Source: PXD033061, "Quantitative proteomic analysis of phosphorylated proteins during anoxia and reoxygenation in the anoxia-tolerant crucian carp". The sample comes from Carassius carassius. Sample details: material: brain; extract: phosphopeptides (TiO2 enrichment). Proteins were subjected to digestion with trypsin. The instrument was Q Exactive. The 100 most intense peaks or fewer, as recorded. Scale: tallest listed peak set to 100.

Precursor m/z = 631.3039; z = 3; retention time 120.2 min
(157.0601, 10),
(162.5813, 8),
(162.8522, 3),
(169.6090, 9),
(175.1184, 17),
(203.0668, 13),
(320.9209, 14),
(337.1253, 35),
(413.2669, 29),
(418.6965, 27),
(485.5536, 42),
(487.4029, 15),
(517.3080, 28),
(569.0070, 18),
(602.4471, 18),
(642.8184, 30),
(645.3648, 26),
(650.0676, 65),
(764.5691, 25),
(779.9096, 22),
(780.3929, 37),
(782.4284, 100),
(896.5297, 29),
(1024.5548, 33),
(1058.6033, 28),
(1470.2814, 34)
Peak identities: 175.12 y1 +R; 517.31 y5; 645.36 y6 +Q; 782.43 y7 +H; 779.91 y14++; 203.07 b2 +SD; 642.82 y11-NH3++
Sequence: SDMSGIQDYLHQITGAR - 90%
Modifications: none
Formula: C79H126N24O28S
Theoretical neutral mass: 1890.8894 Da
Intensity explained: 33%
Bond coverage: 6 of 16